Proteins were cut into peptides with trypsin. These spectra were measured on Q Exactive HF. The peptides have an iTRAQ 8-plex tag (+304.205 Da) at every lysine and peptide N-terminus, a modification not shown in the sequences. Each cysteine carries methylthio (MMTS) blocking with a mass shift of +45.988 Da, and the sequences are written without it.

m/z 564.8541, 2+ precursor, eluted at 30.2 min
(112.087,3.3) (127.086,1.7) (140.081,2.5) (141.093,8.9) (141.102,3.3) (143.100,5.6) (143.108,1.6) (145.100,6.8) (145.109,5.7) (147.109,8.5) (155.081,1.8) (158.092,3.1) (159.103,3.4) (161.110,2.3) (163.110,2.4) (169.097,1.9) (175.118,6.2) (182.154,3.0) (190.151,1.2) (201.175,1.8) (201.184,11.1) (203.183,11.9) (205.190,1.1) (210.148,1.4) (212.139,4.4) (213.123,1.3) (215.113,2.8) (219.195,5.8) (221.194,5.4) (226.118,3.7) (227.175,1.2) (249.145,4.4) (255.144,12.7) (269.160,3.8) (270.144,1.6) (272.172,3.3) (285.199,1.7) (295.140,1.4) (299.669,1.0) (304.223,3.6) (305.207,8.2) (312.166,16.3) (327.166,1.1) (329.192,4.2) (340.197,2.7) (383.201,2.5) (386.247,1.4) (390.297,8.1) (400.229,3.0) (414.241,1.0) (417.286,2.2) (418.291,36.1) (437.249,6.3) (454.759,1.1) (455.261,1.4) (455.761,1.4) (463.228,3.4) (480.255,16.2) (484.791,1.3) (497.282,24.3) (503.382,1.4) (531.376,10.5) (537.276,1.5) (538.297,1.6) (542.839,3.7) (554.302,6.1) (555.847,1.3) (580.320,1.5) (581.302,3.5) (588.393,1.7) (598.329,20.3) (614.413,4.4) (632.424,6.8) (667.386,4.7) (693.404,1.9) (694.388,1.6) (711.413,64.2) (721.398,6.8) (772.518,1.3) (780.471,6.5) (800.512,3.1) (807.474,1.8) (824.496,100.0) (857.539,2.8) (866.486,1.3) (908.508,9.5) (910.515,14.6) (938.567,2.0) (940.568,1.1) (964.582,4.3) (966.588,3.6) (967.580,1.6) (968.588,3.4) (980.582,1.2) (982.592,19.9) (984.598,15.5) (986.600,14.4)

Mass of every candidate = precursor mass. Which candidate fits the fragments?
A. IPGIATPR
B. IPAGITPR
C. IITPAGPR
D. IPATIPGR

Final answer: C, IITPAGPR.

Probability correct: 99%
Ion assignments: 112.09 = imm(R-NH3) | 127.09 = int(GP-CO) | 141.10 = int(PA-CO) | 155.08 = int(GP) | 158.09 = y1-NH3 | 169.10 = int(PA) | 175.12 = y1 | 226.12 = int(PAG) | 249.15 = y5++ | 255.14 = y2-NH3 | 270.14 = int(TPA) | 272.17 = y2 | 299.67 = y6++ | 312.17 = y3-NH3 | 327.17 = int(TPAG) | 329.19 = y3 | 383.20 = y4-NH3 | 390.30 = a1 | 400.23 = y4 | 418.29 = b1 | 480.26 = y5-NH3 | 497.28 = y5 | 503.38 = a2 | 531.38 = b2 | 555.85 = precursor-H2O++ | 580.32 = y6-H2O | 581.30 = y6-NH3 | 598.33 = y6 | 614.41 = b3-H2O | 632.42 = b3 | 693.40 = y7-H2O | 694.39 = y7-NH3 | 711.41 = y7 | 772.52 = a5 | 800.51 = b5 | 857.54 = b6